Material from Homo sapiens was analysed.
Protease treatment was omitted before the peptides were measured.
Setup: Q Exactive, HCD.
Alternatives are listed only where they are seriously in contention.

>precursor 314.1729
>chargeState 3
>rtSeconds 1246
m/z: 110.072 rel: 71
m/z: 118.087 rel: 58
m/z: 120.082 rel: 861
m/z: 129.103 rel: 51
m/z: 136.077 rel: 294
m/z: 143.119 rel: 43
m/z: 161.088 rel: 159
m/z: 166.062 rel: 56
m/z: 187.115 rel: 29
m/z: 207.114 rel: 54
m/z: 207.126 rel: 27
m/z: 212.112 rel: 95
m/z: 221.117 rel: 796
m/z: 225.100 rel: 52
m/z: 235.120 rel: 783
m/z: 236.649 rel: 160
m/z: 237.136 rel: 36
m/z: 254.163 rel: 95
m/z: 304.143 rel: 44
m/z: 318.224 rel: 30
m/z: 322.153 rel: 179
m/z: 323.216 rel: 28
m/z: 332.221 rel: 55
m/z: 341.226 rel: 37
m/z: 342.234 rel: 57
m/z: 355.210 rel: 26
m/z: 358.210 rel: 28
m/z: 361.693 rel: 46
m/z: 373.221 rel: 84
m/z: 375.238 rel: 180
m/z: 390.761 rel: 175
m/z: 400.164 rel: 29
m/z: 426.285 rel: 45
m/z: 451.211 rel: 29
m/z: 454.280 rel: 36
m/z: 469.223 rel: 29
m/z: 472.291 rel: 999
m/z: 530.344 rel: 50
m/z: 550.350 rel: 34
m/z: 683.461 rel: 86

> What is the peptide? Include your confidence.
PHSFPRTV [99%]

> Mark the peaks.
110.072 = Imm-H, 118.087 = y1, 120.082 = Imm-F, 207.126 = a2, 225.100 = internal HS, 235.120 = b2, 236.649 = y4(2+), 254.163 = internal PR, 304.143 = b3-18, 322.153 = b3, 355.210 = internal PRT, 358.210 = y3-17, 361.693 = b6(2+), 375.238 = y3, 451.211 = b4-18, 454.280 = y4-18, 469.223 = b4, 472.291 = y4

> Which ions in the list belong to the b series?
b2, b3, b4 and b6.

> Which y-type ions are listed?
y1, y3 and y4.

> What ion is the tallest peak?
m/z 472.291 is labelled y4, which refers to the last 4 residues (PRTV), charge 1+.